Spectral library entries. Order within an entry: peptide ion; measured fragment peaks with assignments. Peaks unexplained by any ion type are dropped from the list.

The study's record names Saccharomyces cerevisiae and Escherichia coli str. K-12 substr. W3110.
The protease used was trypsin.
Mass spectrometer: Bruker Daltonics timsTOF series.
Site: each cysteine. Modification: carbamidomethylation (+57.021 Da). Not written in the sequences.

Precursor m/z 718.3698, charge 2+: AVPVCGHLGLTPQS
226.118:11 (int(PQ))|314.131:9 (y3-NH3)|327.164:4 (int(TPQ))|331.161:50 (y3)|
432.212:13 (y4)|468.203:5 (int(CGHL))|526.247:4 (y10-H2O^2)|551.241:17 (int(PVCGH))|
624.314:10 (y12-H2O^2)|624.807:13 (y12-NH3^2)|664.322:22 (int(PVCGHL))|715.390:5 (y7)|
721.346:28 (b7)|806.435:12 (a8)|816.416:5 (b8-H2O)|834.427:56 (b8)|
852.445:5 (y8)|891.442:14 (b9)|909.471:4 (y9)|1004.536:4 (b10)|
1005.536:5 (b10 iso1)|1069.503:28 (y10)|1087.572:9 (b11-H2O)|1105.581:31 (b11)|
1168.581:6 (y11)|1265.631:100 (y12)
Certainty: 99%

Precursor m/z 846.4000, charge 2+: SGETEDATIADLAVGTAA
274.103:19 (b3)|300.152:17 (int(IAD))|319.159:17 (y4)|400.216:16 (y5-H2O)|
418.228:34 (y5)|672.236:27 (b7-H2O)|690.254:69 (b7)|770.413:24 (y9-H2O)|
773.298:55 (b8-H2O)|788.410:20 (y9)|791.303:50 (b8)|837.402:24 (parent-H2O^2)|
837.888:35 (parent-NH3^2)|886.380:100 (b9-H2O)|904.390:84 (b9)|957.399:16 (b10-H2O)|
975.416:33 (b10)|1072.444:29 (b11-H2O)|1090.440:41 (b11)|1203.541:50 (b12)|
1256.561:32 (b13-H2O)|1274.570:52 (b13)|1275.579:71 (b13 iso1)|1584.754:27 (b17-H2O)
Certainty: 99%

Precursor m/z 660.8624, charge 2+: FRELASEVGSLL
288.120:7 (int(ASE))|546.302:15 (b4)|617.337:20 (b5)|651.842:6 (parent-H2O^2)|
805.412:28 (a7)|815.408:8 (b7-H2O)|833.413:100 (b7)|932.478:24 (b8)|
989.490:29 (b9)|1048.541:8 (a10)|1058.522:56 (b10-H2O)|1076.536:34 (b10)|
1189.604:8 (b11)
Certainty: 99%